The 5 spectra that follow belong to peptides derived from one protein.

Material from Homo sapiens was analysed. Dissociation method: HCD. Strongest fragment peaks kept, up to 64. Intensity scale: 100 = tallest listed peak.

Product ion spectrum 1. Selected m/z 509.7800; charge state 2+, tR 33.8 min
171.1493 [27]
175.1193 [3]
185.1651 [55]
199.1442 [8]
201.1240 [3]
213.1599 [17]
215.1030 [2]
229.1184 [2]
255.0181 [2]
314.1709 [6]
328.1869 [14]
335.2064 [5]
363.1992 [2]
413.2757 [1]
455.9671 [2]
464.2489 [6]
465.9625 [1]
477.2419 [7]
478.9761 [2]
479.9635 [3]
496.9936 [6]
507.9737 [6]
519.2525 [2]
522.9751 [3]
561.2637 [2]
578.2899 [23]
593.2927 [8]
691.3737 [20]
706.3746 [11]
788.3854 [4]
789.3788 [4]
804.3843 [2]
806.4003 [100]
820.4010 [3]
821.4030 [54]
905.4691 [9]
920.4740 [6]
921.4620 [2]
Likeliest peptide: LVDLTNTSR (confidence 99%)
Peak assignments: y1 = 175.1193 | a2 = 185.1651 | int. DL-CO = 201.1240 | b2 = 213.1599 | int. VD = 215.1030 | int. DL = 229.1184 | b3 = 328.1869 | y3 = 363.1992 | y4 = 477.2419 | y5-NH3 = 561.2637 | y5 = 578.2899 | y6 = 691.3737 | y7-H2O = 788.3854 | y7-NH3 = 789.3788 | y7 = 806.4003 | y8 = 905.4691

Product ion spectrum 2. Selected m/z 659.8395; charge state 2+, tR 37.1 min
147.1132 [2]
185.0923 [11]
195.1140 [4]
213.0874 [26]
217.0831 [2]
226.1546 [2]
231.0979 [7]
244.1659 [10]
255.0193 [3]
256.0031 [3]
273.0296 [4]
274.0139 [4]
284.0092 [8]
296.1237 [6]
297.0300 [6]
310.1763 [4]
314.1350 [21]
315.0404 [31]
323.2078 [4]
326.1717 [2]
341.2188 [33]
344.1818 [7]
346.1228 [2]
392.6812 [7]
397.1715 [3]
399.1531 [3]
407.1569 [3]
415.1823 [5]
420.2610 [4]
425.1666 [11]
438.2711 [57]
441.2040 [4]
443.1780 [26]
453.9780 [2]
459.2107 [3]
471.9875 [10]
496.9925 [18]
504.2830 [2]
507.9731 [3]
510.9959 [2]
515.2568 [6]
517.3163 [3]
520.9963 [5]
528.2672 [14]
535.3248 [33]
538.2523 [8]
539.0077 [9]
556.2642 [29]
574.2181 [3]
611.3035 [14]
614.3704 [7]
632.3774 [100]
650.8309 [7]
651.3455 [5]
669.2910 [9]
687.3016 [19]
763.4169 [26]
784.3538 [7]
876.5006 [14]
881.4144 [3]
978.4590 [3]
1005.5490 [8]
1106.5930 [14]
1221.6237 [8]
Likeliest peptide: PDTELMPPPPPK (confidence 99%)
Peak assignments: y1 = 147.1132 | a2 = 185.0923 | int. PP = 195.1140 | b2 = 213.0874 | int. DT = 217.0831 | y2-H2O = 226.1546 | int. TE = 231.0979 | y2 = 244.1659 | b3-H2O = 296.1237 | b3 = 314.1350 | y3-H2O = 323.2078 | int. TEL-H2O = 326.1717 | y3 = 341.2188 | int. TEL = 344.1818 | int. DTE = 346.1228 | a4 = 415.1823 | y4-H2O = 420.2610 | b4-H2O = 425.1666 | y4 = 438.2711 | b4 = 443.1780 | int. DTEL = 459.2107 | a5 = 528.2672 | y5 = 535.3248 | b5-H2O = 538.2523 | b5 = 556.2642 | y6 = 632.3774 | precursor-H2O 2+ = 650.8309 | b6-H2O = 669.2910 | b6 = 687.3016 | y7 = 763.4169 | b7 = 784.3538 | y8 = 876.5006 | b8 = 881.4144 | b9 = 978.4590 | y9 = 1005.5490 | y10 = 1106.5930 | y11 = 1221.6237

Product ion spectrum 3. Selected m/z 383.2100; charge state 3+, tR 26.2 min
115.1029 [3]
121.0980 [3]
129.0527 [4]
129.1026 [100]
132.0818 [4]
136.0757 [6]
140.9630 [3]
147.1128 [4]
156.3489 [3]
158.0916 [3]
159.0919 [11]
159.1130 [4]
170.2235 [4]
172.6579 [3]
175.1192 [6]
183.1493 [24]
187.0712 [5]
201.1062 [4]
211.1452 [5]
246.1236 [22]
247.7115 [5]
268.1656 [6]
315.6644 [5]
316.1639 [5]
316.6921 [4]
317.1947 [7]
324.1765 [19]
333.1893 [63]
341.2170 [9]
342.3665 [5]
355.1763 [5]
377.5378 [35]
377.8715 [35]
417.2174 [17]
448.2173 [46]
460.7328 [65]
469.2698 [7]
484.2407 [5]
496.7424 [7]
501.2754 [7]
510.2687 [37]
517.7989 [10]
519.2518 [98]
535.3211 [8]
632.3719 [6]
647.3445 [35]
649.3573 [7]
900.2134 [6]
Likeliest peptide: KVSWKADGTR (confidence 90%)
Peak assignments: y1-NH3 = 158.0916 | imm(W) = 159.0919 | y1 = 175.1192 | int. AD = 187.0712 | b2-NH3 = 211.1452 | y6-NH3 2+ = 315.6644 | y3-NH3 = 316.1639 | y6 2+ = 324.1765 | y3 = 333.1893 | precursor-NH3 3+ = 377.5378 | precursor-NH3 3+ 13C = 377.8715 | y7 2+ = 417.2174 | y4 = 448.2173 | y8 2+ = 460.7328 | b4 = 501.2754 | y9 2+ = 510.2687 | y5 = 519.2518 | y6 = 647.3445

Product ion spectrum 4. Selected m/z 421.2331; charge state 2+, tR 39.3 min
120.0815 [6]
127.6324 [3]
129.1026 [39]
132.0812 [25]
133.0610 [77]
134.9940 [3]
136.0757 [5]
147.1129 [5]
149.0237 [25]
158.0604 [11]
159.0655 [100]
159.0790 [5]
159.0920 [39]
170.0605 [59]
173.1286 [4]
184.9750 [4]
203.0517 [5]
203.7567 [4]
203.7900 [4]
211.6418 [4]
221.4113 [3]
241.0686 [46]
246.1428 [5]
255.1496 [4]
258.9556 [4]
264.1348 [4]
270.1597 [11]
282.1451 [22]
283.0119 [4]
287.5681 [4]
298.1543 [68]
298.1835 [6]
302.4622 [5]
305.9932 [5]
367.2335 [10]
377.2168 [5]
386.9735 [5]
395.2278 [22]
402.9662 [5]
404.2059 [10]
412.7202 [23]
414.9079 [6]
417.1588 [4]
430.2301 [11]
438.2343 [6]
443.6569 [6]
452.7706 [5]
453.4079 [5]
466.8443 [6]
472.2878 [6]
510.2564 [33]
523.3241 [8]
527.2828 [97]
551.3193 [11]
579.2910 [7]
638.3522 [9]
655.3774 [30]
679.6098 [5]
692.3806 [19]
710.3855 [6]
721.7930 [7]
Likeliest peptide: WKPPSLN (confidence 99%)
Peak assignments: y1 = 133.0610 | imm(W) = 159.0920 | y2 = 246.1428 | b4 2+ = 255.1496 | int. PPS-H2O = 264.1348 | int. PPS = 282.1451 | b2-NH3 = 298.1543 | int. PPSL = 395.2278 | precursor-NH3 2+ = 412.7202 | y4 = 430.2301 | y5-NH3 = 510.2564 | y5 = 527.2828 | b5-NH3 = 579.2910 | y6-NH3 = 638.3522 | y6 = 655.3774 | b6-NH3 = 692.3806

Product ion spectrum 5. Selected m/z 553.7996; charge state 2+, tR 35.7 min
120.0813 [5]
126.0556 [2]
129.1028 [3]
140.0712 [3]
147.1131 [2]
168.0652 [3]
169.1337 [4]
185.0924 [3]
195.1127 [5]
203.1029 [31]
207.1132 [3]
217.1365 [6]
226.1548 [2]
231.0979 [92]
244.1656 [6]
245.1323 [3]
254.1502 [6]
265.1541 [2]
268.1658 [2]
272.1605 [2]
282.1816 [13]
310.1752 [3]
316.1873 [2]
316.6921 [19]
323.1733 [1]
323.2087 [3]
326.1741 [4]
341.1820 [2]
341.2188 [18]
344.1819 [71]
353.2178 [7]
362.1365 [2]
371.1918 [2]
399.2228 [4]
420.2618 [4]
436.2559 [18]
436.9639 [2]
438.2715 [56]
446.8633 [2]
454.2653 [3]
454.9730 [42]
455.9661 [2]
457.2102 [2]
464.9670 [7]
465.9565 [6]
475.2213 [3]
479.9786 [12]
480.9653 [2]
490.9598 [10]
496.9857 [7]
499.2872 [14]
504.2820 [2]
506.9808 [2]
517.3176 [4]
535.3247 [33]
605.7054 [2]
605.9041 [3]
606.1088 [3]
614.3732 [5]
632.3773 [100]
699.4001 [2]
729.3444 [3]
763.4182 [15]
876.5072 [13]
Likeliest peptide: TELMPPPPPK (confidence 99%)
Peak assignments: y1-H2O = 129.1028 | y1 = 147.1131 | int. PP = 195.1127 | a2 = 203.1029 | int. LM-CO = 217.1365 | y2-H2O = 226.1548 | b2 = 231.0979 | y2 = 244.1656 | int. LM = 245.1323 | y5 2+ = 268.1658 | a3 = 316.1873 | y6 2+ = 316.6921 | y3-H2O = 323.2087 | b3-H2O = 326.1741 | y3 = 341.2188 | b3 = 344.1819 | y4-H2O = 420.2618 | y4 = 438.2715 | b4-H2O = 457.2102 | b4 = 475.2213 | y5 = 535.3247 | y6 = 632.3773 | y7 = 763.4182 | y8 = 876.5072

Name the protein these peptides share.
mRNA-capping enzyme (RNGTT, O60942).

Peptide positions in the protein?
LVDLTNTSR (64-72), KVSWKADGTR (290-299), WKPPSLN (459-465), PDTELMPPPPPK (580-591), TELMPPPPPK (582-591).

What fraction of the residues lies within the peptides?
Coverage: 38 of 597 residues, 6%.